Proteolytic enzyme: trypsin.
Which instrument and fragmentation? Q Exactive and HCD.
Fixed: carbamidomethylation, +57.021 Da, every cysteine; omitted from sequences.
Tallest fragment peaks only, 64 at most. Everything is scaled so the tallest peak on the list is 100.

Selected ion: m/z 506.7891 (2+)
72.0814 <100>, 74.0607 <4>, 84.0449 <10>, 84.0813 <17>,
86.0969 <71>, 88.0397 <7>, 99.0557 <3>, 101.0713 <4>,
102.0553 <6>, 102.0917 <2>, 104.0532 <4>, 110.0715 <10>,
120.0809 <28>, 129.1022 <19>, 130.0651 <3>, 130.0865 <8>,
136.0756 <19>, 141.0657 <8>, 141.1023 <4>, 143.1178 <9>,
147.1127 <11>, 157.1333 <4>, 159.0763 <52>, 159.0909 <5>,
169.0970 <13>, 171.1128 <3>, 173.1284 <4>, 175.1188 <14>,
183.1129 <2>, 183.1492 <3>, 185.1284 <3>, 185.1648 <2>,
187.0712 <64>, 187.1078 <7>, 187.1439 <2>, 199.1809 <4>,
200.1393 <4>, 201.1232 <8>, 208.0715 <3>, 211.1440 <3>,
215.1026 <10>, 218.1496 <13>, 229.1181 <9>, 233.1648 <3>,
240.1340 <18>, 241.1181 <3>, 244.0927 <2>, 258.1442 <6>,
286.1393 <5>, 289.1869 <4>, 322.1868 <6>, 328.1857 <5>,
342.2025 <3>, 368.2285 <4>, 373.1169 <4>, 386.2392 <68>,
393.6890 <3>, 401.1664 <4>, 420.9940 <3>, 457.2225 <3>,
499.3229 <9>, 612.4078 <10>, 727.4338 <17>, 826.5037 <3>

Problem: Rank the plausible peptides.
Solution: DAVDLLPAAK [firm]

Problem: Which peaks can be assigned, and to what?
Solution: 72.0814 Imm-V, 84.0813 Imm-K-NH3, 86.0969 Imm-L/I, 88.0397 a1, 129.1022 y1-H2O, 130.0865 y1-NH3, 141.1023 internal-PA-CO, 143.1178 internal-AV-CO, 147.1127 y1, 159.0763 a2, 169.0970 internal-PA, 171.1128 internal-AV, 183.1492 internal-LP-CO, 187.0712 b2, 187.1078 internal-VD-CO, 200.1393 y2-H2O, 201.1232 y2-NH3, 211.1440 internal-LP, 215.1026 internal-VD, 218.1496 y2, 229.1181 internal-DL, 240.1340 internal-PAA, 258.1442 a3, 286.1393 b3, 289.1869 y3, 328.1857 internal-VDL, 342.2025 internal-DLL, 368.2285 y4-H2O, 386.2392 y4, 401.1664 b4, 499.3229 y5, 612.4078 y6, 727.4338 y7, 826.5037 y8

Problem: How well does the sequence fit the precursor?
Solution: Referenced to the computed m/z of 506.7873, the error is +3.5 ppm.

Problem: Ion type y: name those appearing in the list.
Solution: y1, y2, y3, y4, y5, y6, y7 and y8.